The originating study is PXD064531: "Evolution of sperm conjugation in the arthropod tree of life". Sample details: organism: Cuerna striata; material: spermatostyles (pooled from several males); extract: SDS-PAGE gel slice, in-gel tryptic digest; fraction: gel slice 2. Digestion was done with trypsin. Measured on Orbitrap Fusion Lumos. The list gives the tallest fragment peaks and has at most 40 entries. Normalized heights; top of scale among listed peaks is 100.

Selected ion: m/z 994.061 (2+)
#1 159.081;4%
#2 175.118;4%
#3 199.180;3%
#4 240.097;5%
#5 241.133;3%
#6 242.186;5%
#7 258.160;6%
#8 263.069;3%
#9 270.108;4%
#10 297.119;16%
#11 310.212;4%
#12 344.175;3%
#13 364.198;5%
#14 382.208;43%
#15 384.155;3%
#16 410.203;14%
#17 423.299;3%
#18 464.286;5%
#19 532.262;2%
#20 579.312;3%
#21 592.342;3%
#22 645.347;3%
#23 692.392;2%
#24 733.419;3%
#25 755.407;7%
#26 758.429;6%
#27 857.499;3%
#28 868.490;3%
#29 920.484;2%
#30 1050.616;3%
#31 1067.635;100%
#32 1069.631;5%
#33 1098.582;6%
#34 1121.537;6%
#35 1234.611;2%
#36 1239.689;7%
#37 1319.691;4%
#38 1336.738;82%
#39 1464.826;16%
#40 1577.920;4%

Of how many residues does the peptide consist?
Length: 18 residues.

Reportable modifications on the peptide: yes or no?
Yes. Mods: cyclisation to pyroglutamate on the N-terminus.

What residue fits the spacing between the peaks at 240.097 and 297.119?
Delta = 57.022; match: glycine (G) (residue mass 57.021).

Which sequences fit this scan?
{"(-17.03)-QQGIIKPGDPIVLLNGWR": "99%"}

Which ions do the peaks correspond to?
* 175.118 = y1
* 240.097 = b2
* 242.186 = int(IK)
* 270.108 = int(PGD)
* 297.119 = b3
* 310.212 = int(PIV)
* 344.175 = y2-NH3
* 382.208 = a4
* 410.203 = b4
* 423.299 = int(PIVL)
* 532.262 = y4
* 579.312 = int(PGDPIV)
* 645.347 = y5
* 758.429 = y6
* 857.499 = y7
* 920.484 = b9
* 1050.616 = y9-NH3
* 1067.635 = y9
* 1239.689 = y11
* 1336.738 = y12
* 1464.826 = y13
* 1577.920 = y14
Probably mixed in: WVDM(+15.99)TQLTEIYQGFIK, 2+, precursor 994.49. Ions: y4 464.286, y5 592.342, y6 755.407, y7 868.490, y9 1098.582